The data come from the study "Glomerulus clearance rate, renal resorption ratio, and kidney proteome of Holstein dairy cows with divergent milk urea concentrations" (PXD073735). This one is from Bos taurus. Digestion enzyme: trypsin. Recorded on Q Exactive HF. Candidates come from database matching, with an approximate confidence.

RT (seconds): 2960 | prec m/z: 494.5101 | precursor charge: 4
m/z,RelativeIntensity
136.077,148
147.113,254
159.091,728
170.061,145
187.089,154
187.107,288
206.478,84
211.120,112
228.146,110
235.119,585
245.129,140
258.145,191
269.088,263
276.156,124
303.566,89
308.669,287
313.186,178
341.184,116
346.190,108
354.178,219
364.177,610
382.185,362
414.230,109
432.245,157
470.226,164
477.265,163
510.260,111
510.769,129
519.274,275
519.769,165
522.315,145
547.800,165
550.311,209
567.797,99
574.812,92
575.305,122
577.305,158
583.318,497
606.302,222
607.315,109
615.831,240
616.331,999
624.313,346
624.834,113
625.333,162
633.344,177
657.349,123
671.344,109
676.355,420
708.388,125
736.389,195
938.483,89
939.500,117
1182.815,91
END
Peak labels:
y1	147.113
y2	276.156
y4	432.245
y5	519.274
y6	616.331
y6 2+	308.669
y9	938.483
y10 2+	547.800
y11 2+	583.318
y12 2+	676.355
b2	235.119
b3	382.185
b5	624.313
b9 2+	567.797
y2-H2O	258.145
y4-H2O	414.230
y11-NH3 2+	574.812
b3-H2O	364.177
b4-H2O	477.265
b5-H2O	606.302
b8-H2O 2+	510.260
b10-H2O 2+	607.315
b11-H2O 2+	671.344
internal AR	228.146
internal PF	245.129
internal PSGV	341.184
internal PSGVE	470.226
imm(W)	159.091
Peptide candidates: {"HPFLEWARPPQPSGVEK": 0.99}
Mods: none
Elemental formula: C92H135N25O24
Calculated mass: 1974.0112 Da
Intensity explained: 65%
Bonds covered: 12 of 16
Source protein: Sulfotransferase (SULT1C2, A0ABI0NTS0)
Residues the ladder does not order: H1-P2, L4-E5, P10-Q11, G14-V15